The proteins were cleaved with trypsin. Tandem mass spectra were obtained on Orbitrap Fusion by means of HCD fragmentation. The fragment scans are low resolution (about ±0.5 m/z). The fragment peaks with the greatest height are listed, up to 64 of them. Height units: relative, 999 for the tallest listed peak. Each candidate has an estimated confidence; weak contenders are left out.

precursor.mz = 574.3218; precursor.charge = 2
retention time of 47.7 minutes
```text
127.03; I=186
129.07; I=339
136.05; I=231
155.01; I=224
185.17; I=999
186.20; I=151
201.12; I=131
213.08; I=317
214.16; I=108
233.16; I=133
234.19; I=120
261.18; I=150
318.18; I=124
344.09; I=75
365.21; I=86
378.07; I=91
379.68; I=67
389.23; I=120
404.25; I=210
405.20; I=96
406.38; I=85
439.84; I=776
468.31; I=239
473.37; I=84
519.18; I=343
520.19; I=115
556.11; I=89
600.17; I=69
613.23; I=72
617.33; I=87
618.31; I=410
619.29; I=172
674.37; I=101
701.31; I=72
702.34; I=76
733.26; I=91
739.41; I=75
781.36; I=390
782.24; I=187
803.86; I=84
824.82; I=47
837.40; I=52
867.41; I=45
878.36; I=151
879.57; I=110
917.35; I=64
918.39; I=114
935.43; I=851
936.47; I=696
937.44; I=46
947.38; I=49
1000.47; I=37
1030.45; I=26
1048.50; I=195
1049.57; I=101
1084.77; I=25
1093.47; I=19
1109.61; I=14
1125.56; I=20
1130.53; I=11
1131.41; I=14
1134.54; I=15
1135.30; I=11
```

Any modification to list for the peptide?
No, nothing to report.

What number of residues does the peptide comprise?
Its length is 11 residues.

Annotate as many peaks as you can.
404.25: y4, 519.18: y5 +D, 618.31: y6 +V, 781.36: y7 +Y, 878.36: y8 +P, 439.84: y8^2, 935.43: y9 +G, 468.31: y9^2, 1048.50: y10 +L, 213.08: b2 +VL, 129.07: y1-H2O, 600.17: y6-H2O, 917.35: y9-H2O, 918.39: y9-NH3, 1030.45: y10-H2O, 185.17: a2, 136.05: Y immonium, 520.19: y5+i, 619.29: y6+i, 782.24: y7+i, 1049.57: y10+i

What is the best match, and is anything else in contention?
* VLGPYVDGLSK (99%)